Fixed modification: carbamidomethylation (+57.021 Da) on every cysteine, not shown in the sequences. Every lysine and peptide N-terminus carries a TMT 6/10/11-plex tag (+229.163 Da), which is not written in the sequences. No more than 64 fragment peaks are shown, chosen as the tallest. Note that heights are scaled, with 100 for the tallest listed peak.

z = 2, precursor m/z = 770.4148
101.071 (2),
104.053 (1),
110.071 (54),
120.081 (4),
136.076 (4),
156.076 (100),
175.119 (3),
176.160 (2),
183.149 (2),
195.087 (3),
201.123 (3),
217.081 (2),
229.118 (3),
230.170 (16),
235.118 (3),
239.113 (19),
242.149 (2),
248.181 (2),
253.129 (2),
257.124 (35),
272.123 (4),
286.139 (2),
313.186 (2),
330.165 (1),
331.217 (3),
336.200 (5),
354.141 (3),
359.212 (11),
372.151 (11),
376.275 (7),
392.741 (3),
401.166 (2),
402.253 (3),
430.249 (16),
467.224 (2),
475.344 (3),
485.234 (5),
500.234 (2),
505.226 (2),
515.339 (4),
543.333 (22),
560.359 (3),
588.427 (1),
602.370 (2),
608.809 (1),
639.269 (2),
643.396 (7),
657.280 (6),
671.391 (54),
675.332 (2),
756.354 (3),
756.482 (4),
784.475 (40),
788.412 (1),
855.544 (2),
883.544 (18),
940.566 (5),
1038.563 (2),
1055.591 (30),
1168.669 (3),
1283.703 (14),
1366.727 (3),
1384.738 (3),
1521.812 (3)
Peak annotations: 156.076 (y1 +H), 257.124 (y2 +T), 372.151 (y3 +D), 485.234 (y4 +I), 657.280 (y6 +GD), 756.354 (y7 +V), 359.212 (b1 +E), 430.249 (b2 +A), 543.333 (b3 +L), 671.391 (b4 +Q), 784.475 (b5 +I), 883.544 (b6 +V), 940.566 (b7 +G), 1055.591 (b8 +D), 1168.669 (b9 +I), 1283.703 (b10 +D), 1384.738 (b11 +T), 239.113 (y2-18), 354.141 (y3-18), 467.224 (y4-18), 639.269 (y6-18), 1038.563 (b8-17), 1366.727 (b11-18), 331.217 (a1), 402.253 (a2), 515.339 (a3), 643.396 (a4), 756.482 (a5), 855.544 (a6), 201.123 (int DI-28), 217.081 (int DT), 229.118 (int DI), 242.149 (int LQ), 272.123 (int VGD), 286.139 (int GDI), 313.186 (int ALQ), 330.165 (int IDT), 401.166 (int GDID), 101.071 (immonium Q), 110.071 (immonium H), 230.170 (tag ion)
Sequence: EALQIVGDIDTH
Probability: 99%
Molecular formula: C64[13C]4H111N16[15N]O23; Theoretical neutral mass: 1538.8143 Da; Precursor error: +0.5 ppm; Bonds covered: 11 of 11; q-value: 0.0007; Protein: dynamin GTPase (NEMVEDRAFT_v1g204316, A7RZ55); Position in protein: 232-243; Taxon: Nematostella vectensis; Peptide ends: one end was not made by the enzyme

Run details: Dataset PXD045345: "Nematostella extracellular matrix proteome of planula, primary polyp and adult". The sample was obtained from Nematostella vectensis. Conditions of this sample: material: decellularized mesoglea (extracellular matrix). Cleavage enzyme: trypsin. Data were collected on Q Exactive.